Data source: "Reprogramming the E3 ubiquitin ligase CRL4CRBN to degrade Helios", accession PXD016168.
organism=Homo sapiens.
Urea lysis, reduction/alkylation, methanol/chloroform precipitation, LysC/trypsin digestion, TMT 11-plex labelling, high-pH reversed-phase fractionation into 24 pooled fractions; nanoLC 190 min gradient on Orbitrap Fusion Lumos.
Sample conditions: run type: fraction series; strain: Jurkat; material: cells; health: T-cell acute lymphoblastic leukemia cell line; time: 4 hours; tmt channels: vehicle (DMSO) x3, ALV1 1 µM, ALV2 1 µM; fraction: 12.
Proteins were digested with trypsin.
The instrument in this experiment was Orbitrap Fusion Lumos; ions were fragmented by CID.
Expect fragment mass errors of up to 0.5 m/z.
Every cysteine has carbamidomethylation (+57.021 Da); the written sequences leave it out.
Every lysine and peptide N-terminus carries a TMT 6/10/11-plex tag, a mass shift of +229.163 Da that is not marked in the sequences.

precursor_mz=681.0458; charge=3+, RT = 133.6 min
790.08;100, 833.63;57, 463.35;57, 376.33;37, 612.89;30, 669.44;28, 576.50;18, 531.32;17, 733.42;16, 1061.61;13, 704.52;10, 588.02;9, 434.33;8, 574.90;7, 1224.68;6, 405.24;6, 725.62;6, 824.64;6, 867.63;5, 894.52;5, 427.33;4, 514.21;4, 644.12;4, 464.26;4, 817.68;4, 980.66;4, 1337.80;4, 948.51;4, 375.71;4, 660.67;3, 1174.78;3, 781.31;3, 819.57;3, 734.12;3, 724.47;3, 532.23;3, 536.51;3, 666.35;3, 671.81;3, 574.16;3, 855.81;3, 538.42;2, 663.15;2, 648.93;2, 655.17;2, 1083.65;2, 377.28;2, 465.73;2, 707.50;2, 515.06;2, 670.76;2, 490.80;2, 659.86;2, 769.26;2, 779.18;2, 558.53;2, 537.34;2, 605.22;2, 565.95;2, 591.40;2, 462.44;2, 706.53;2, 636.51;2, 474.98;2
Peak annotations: 376.33: y1, 463.35: y2, 576.50: y3, 704.52: y4, 817.68: y5, 980.66: y6, 655.17: y9(2+), 733.42: b5, 948.51: b7, 1061.61: b8, 531.32: b8(2+), 1224.68: b9, 612.89: b9(2+), 1337.80: b10, 669.44: b10(2+), 790.08: b12(2+), 833.63: b13(2+), 558.53: y3-H2O, 724.47: b11-H2O(2+), 377.28: y1+i, 464.26: y2+i
ID: TDSEATNIYLQLSK (confidence 0.99)
PTMs: only the fixed ones
Elemental formula: C84[13C]8H151N19[15N]2O30
Monoisotopic mass: 2040.1145 Da
Intensity explained: 75%
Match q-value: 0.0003
Order not shown by the fragments: T1-A5, T6-N7